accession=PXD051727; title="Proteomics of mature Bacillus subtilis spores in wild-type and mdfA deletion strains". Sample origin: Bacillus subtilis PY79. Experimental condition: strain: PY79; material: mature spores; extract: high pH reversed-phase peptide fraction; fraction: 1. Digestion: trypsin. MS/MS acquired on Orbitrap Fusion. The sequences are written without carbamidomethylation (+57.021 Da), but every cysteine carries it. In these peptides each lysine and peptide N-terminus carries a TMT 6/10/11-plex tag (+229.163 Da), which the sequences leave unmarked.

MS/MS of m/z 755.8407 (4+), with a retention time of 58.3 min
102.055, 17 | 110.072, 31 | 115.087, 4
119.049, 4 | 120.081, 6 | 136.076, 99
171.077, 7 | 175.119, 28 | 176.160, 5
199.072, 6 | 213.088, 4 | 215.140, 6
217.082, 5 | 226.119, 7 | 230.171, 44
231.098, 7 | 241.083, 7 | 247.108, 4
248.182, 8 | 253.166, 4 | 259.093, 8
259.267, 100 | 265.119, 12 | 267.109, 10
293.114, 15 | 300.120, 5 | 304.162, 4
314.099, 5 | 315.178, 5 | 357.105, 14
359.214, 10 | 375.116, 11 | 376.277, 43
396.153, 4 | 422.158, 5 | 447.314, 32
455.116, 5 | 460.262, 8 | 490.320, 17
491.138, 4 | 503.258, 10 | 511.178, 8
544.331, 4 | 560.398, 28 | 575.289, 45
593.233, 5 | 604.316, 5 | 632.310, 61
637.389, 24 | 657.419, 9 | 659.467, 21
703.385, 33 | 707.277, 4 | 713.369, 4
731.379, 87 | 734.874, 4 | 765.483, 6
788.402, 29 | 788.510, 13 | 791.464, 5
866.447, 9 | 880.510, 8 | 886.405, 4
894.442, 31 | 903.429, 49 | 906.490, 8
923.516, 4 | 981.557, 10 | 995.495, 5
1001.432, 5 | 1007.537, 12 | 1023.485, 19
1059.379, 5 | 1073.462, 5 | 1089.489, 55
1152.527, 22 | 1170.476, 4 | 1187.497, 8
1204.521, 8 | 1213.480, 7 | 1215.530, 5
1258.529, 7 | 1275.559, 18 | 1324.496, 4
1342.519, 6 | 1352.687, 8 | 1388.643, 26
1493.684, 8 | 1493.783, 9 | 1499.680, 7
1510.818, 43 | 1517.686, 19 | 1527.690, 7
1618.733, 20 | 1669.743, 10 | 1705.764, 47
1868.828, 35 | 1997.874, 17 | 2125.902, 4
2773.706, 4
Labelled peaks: y1 = 175.119; y2 = 304.162; y4 = 503.258; y6 = 788.402; y7 = 903.429; y9 = 1089.489; y10 = 1204.521; y11 = 1275.559; y12 = 1388.643; y13 = 1517.686; y14 = 1618.733; y15 = 1705.764; y16 = 1868.828; y17 = 1997.874; b1 = 359.214; b2 = 460.262; b3 = 575.289; b4 = 632.310; b5 = 731.379; b6 = 894.442; b7 = 1023.485; b8 = 1152.527; y7-NH3 = 886.405; y8-NH3 = 1001.432; y10-NH3 = 1187.497; y11-NH3 = 1258.529; y13-H2O = 1499.680; b5-H2O = 713.369; a4 = 604.316; a5 = 703.385; a6 = 866.447; a7 = 995.495; TD-H2O internal = 199.072; TE-H2O internal = 213.088; TD internal = 217.082; TE internal = 231.098; EE-H2O internal = 241.083; EE internal = 259.093; YE-CO internal = 265.119; YE internal = 293.114; YEE internal = 422.158; imm. E = 102.055; imm. Y = 136.076; tag ion = 230.171
Peptide candidates:
1. ETDGVYEEYSTELADADDREAQER (98%)
Calculated mass: 3019.3370 Da
Precursor mass error: -1.1 ppm
Matched intensity: 60%
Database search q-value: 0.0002